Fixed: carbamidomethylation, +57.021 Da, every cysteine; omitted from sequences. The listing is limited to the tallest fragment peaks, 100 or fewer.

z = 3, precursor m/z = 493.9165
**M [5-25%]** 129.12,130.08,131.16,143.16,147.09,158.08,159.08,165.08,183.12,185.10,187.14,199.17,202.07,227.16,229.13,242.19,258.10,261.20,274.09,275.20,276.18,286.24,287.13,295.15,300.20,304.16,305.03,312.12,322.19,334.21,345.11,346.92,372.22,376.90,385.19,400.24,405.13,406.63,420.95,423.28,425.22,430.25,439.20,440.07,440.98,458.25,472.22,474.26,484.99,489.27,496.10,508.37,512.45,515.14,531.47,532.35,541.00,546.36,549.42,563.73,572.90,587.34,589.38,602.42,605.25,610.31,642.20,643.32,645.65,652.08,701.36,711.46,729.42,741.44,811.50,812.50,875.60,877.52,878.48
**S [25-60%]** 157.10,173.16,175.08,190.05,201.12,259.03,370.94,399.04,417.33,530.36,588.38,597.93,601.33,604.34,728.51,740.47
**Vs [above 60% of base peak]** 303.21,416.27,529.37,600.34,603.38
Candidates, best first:
1) ISADAM[+15.9949]M[+15.9949]QALLGAR [99%]
Modifications: oxidation on M6 and oxidation on M7
Molecular formula: C60H106N18O21S2
Precursor mass error: +3.7 ppm
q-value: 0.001
Source protein: Troponin I, cardiac muscle (TNNI3, P19429)
Measured neutral mass: 1478.728 Da
Residues whose order the peaks leave open: I1-S2, A3-A5, G12-A13
Peak assignments:
157.10 → y1-H2O
173.16 → a2
175.08 → y1
183.12 → b2-H2O
201.12 → b2
229.13 → y2-NH3
303.21 → y3
376.90 → b7^2
416.27 → y4
417.33 → y4 M+1
458.25 → b5
529.37 → y5
530.36 → y5 M+1
600.34 → y6
601.33 → y6 M+1
728.51 → y7
729.42 → y7 M+1

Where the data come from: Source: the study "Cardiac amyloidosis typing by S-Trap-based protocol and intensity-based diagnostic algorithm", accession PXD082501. Sample origin: Homo sapiens. Sample details: material: endomyocardial biopsy, amyloid-rich microdissected area; clinical group: cardiac amyloidosis; extract: S-Trap tryptic digest. Digestion was done with trypsin. Data were collected with HCD fragmentation on Orbitrap Fusion. Fragment masses are of low resolution, good to about 0.5 m/z.